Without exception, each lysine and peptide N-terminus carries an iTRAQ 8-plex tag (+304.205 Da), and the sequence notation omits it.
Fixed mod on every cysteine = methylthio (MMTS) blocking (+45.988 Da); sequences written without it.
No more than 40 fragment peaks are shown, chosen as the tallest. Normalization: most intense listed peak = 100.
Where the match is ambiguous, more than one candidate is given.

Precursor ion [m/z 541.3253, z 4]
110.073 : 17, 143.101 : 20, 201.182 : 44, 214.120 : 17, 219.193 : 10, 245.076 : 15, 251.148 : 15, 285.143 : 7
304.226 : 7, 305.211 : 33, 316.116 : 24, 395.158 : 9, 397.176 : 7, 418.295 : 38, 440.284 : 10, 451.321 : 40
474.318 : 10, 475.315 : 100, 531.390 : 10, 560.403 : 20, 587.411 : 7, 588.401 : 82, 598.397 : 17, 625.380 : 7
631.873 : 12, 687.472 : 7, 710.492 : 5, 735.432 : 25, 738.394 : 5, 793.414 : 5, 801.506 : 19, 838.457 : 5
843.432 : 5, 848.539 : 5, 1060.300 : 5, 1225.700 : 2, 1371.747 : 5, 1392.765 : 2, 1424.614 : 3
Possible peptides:
- LGIVNVDEAVLHFK | very high
Chemical formula: C86[13C]14H164N24[15N]2O26
Theoretical neutral mass: 2161.2720 Da
Precursor error: +0.0 ppm
Explained intensity: 66%
Bond coverage: 9 of 13
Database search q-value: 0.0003
Protein match: Phosphoinositide 3-kinase adapter protein 1 (PIK3AP1, Q6ZUJ8)
Location: 617-630
Neutral mass: 2161.272 Da
Labelled peaks:
| m/z | ion |
|---|---|
| 110.073 | immonium H |
| 214.120 | internal VN |
| 245.076 | internal DE |
| 251.148 | internal LH |
| 305.211 | cleaved tag |
| 418.295 | b1 |
| 451.321 | y1 |
| 475.315 | b2 |
| 560.403 | a3 |
| 588.401 | b3 |
| 598.397 | y2 |
| 687.472 | b4 |
| 735.432 | y3 |
| 801.506 | b5 |
| 848.539 | y4 |

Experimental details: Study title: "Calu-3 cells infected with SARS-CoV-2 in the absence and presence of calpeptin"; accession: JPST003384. The origin of the sample is Homo sapiens. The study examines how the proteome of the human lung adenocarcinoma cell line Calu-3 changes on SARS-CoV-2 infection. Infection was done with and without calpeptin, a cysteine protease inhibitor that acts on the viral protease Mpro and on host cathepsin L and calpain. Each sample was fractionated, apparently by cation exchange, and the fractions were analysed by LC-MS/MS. Experimental condition: strain: Calu-3; material: cells. The proteins were cleaved with trypsin. The instrument in this experiment was TripleTOF 5600.